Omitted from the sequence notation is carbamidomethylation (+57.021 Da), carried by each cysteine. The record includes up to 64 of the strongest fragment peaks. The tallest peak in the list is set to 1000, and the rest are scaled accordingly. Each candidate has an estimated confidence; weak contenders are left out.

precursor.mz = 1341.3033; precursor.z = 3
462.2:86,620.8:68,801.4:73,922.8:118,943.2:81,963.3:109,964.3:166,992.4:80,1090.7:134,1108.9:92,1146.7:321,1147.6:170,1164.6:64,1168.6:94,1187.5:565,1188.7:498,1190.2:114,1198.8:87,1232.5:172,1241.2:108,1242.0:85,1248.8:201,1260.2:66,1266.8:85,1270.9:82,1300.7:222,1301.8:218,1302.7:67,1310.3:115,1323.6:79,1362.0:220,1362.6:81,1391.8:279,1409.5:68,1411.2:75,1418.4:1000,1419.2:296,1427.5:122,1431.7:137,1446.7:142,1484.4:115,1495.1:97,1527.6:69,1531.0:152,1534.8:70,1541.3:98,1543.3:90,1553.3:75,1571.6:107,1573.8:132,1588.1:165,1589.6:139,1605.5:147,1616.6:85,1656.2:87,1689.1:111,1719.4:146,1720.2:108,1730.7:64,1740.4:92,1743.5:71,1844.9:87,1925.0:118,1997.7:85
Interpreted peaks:
y16(2+): 922.8
b19(2+): 943.2
b10: 963.3
y9: 1090.7
y20(2+): 1146.7
y10: 1187.5
y10 iso1: 1188.7
y22(2+) or b13: 1248.8
y11: 1300.7
y11 iso1: 1301.8
b26(2+): 1362.0
b27-H2O(2+): 1409.5
b27(2+): 1418.4
y28(2+): 1588.1
b30(2+): 1605.5
b32(2+): 1719.4
b17: 1730.7
Sequence: TLSAISSSTDPTSYDGFGPFM[Oxidation]PGFEIIPYNDLPALER (low, 60%)

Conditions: The sample was taken from Bos taurus. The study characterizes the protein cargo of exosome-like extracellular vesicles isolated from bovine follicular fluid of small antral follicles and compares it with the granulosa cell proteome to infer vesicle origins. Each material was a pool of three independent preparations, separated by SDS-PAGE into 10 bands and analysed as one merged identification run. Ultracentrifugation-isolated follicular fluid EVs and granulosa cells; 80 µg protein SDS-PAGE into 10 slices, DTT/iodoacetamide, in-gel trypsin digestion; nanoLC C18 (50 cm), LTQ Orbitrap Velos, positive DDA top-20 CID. Sample conditions: material: granulosa cells; setting: small antral follicles 3-6 mm; extract: SDS-PAGE 10 bands, in-gel trypsin digest. The proteins had been digested by trypsin. Measurements were performed with LTQ Orbitrap Velos as the instrument. MS2 resolution: low (0.5 m/z tolerance).